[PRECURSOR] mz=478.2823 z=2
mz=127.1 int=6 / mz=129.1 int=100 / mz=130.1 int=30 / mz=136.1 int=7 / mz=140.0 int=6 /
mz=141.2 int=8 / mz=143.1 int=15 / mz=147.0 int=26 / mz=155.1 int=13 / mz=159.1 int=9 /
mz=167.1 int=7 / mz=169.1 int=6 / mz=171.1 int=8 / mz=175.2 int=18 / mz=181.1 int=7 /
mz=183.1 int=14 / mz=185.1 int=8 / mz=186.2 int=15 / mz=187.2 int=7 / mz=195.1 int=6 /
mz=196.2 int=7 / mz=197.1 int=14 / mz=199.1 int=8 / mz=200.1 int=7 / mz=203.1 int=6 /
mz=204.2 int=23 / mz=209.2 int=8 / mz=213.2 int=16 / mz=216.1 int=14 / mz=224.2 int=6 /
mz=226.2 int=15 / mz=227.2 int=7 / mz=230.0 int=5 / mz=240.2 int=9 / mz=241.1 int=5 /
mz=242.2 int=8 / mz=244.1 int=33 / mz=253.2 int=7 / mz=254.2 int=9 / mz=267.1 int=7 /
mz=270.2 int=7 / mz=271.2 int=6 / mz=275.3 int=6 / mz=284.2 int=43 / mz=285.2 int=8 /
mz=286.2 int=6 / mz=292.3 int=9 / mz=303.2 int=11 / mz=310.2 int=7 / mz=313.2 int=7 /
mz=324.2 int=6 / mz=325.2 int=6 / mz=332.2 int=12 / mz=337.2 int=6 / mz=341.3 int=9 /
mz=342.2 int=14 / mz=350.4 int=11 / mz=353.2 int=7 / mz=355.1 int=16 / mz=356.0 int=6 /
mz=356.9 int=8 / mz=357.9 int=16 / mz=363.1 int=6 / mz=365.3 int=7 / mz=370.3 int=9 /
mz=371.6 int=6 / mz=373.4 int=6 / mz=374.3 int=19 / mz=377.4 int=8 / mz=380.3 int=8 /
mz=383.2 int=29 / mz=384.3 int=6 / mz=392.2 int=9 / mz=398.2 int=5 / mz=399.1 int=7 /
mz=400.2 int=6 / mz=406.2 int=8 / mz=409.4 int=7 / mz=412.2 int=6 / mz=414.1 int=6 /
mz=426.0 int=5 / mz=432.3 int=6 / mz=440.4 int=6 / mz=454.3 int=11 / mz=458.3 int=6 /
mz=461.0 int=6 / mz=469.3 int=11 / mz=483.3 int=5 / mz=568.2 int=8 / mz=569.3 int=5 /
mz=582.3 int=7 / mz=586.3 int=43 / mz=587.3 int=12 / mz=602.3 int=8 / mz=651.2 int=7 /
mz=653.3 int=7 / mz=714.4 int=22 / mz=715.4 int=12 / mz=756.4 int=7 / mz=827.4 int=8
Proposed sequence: K(ac)AVKEGGPK
Assignment confidence: 55%
Next best: KAVK(ac)EGGPK 15%; (ac)-KAVKEGGPK 10%; TPNGIVVAGK 5%
Explained peaks for the leading candidate: y1-18 = 129.1, a1 = 143.1, y1 = 147.0, b2-18 = 224.2, b2 = 242.2, y2 = 244.1, y3-17 = 284.2, a3 = 313.2, b3-17 = 324.2, b3 = 341.3, y7^2+ or y4 = 357.9, y7 = 714.4, y7 isotope = 715.4

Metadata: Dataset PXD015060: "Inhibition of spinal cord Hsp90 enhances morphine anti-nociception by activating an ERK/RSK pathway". organism=Mus musculus. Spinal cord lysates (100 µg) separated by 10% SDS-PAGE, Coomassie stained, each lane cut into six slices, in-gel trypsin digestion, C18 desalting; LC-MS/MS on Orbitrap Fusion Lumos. The sample: material: spinal cord lysate; extract: SDS-PAGE gel slice, in-gel trypsin digest. Acquired on Orbitrap Fusion Lumos. Fragment masses are of low resolution, good to about 0.5 m/z.